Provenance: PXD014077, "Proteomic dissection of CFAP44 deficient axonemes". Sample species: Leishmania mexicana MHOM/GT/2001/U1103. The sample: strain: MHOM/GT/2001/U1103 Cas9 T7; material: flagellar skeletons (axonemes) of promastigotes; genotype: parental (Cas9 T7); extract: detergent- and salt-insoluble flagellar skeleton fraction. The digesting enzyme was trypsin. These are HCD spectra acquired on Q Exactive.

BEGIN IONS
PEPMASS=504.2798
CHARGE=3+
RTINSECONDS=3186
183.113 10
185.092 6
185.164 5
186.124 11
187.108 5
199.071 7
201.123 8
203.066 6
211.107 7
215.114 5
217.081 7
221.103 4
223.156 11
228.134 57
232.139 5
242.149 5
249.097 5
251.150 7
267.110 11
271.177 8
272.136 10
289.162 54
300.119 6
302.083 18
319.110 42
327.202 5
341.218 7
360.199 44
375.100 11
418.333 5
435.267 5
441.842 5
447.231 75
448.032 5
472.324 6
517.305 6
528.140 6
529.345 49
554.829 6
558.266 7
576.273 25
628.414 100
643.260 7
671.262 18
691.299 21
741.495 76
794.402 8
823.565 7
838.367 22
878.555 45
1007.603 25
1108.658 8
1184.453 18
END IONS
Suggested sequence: VSDTTEHIVGALLR
Posterior probability: 0.99
Mods: none; Explained intensity: 42%; Bond coverage: 8 of 13; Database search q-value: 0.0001; Protein's organism: Leishmania mexicana; Residues whose order the peaks leave open: V1-S2, D3-T4, A11-R14
Fragment matches: 472.324 is y4, 529.345 is y5, 628.414 is y6, 741.495 is y7, 878.555 is y8, 1007.603 is y9, 1108.658 is y10, 554.829 is y10²⁺, 187.108 is b2, 271.177 is y2-NH3, 228.134 is int. VGA, 242.149 is int. GAL, 341.218 is int. IVGA